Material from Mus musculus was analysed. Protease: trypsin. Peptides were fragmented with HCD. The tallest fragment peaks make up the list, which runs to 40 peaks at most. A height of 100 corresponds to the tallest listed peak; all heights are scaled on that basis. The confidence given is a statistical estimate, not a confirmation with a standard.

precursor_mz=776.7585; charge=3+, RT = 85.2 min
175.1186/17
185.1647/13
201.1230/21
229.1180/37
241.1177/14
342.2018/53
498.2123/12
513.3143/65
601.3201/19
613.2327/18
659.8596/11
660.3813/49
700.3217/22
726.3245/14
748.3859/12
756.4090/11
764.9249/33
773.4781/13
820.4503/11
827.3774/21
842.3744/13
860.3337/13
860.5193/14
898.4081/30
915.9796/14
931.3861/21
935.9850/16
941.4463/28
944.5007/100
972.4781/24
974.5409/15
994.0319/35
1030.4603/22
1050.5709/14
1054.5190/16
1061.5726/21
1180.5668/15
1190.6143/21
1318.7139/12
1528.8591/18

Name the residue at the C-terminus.
Residue: arginine (R).

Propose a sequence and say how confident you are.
{"LDLVGSSQPIKESNSLFPAGIR": "confident"}

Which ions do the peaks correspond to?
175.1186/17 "y1"
185.1647/13 "none"
201.1230/21 "a2"
229.1180/37 "b2"
241.1177/14 "none"
342.2018/53 "b3"
498.2123/12 "none"
513.3143/65 "y5"
601.3201/19 "none"
613.2327/18 "none"
659.8596/11 "y12++"
660.3813/49 "y6"
700.3217/22 "none"
726.3245/14 "none"
748.3859/12 "none"
756.4090/11 "y14-NH3++"
764.9249/33 "y14++"
773.4781/13 "none"
820.4503/11 "y15-NH3++"
827.3774/21 "none"
842.3744/13 "none"
860.3337/13 "none"
860.5193/14 "none"
898.4081/30 "none"
915.9796/14 "y17++"
931.3861/21 "none"
935.9850/16 "y18-NH3++"
941.4463/28 "none"
944.5007/100 "y18++"
972.4781/24 "none"
974.5409/15 "y9"
994.0319/35 "y19++"
1030.4603/22 "none"
1050.5709/14 "y20++"
1054.5190/16 "none"
1061.5726/21 "y10"
1180.5668/15 "none"
1190.6143/21 "y11"
1318.7139/12 "y12"
1528.8591/18 "y14"

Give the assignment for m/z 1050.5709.
At m/z 1050.5709 the ion is y20++, which denotes the last 20 residues (LVGSSQPIKESNSLFPAGIR), charge 2+.

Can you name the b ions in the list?
b2 and b3.

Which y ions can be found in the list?
y1, y5, y6, y9, y10, y11, y12, y14, y17, y18, y19 and y20.